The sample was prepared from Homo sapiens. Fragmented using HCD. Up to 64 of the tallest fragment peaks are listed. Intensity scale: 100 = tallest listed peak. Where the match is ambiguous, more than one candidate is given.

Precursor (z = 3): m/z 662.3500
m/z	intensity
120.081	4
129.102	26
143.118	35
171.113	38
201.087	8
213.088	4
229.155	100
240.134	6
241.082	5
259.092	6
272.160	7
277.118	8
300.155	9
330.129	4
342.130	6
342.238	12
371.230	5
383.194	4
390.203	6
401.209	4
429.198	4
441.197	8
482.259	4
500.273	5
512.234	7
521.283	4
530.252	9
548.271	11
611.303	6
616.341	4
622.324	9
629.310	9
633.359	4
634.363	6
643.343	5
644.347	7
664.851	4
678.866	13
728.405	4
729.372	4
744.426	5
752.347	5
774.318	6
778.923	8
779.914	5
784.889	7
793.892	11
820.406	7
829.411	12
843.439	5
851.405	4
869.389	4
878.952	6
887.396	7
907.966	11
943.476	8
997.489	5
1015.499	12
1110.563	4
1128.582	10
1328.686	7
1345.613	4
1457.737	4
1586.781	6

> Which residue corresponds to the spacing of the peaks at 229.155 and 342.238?
Observed 113.083, residue mass 113.084, matched to leucine or isoleucine (L/I).

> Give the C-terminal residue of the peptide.
Leucine or isoleucine, i.e. L/I.

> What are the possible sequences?
VAEETVIKEEEEEKLPL
Confidence in the match: 0.99

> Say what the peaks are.
229.155 y2 | 171.113 b2 | 143.118 a2 | 678.866 y11^2+ | 342.238 y3 | 907.966 y15^2+ | 1128.582 b10 | 300.155 b3 | 629.310 b6 | 622.324 y10^2+ | 530.252 b5 | 943.476 y16^2+ | 201.087 int AE | 778.923 y13^2+ | 272.160 a3 | 512.234 b5-18 | 259.092 int EE | 878.952 b15^2+ | 611.303 b6-18 | 843.439 y14^2+ | 241.082 int EE-18 | 500.273 b9^2+ | 371.230 int IKE | 429.198 b4 | 330.129 int AEE | 1110.563 b10-18

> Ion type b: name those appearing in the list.
b2, b3, b4, b5, b6, b9, b10 and b15.

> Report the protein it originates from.
GA-binding protein subunit beta-2 (GABPB2, Q8TAK5), residues 316 to 332.